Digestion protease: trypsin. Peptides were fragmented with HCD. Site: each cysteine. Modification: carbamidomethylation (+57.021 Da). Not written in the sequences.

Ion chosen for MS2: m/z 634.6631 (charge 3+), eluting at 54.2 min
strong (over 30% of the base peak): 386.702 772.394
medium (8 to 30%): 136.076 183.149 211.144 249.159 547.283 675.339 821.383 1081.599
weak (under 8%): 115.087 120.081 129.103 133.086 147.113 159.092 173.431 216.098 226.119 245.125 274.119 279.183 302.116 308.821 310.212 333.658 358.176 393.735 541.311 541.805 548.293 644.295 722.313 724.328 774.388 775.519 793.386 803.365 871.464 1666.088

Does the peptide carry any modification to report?
Yes, report deamidation on N1.

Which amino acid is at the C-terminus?
Residue: lysine (K).

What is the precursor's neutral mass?
1900.967 Da, where the mass equals 3 times (m/z − 1.00728).

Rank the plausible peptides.
N(+0.98)WSYLGVPIVPQSQQGK [very strong, 99%]

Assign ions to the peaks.
y1-18 = 129.103, Imm-Y = 136.076, y1 = 147.113, Imm-W = 159.092, internal PI-28 = 183.149, internal PI = 211.144, internal QS = 216.098, internal PQ = 226.119, a2 = 274.119, b2 = 302.116, internal VPI = 310.212, y7^2 = 386.702, y5 = 547.283, y6 = 675.339, b6 = 722.313, y7 = 772.394, a7 = 793.386, b7-18 = 803.365, b7 = 821.383, y8 = 871.464, y10 = 1081.599

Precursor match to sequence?
By calculation the m/z is 634.6634, which means an error of -0.4 ppm.

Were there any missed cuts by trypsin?
No, none.

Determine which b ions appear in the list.
b2, b6 and b7.

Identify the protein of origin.
Syntaxin-binding protein 3 (STXBP3, O00186), residues 441 to 457.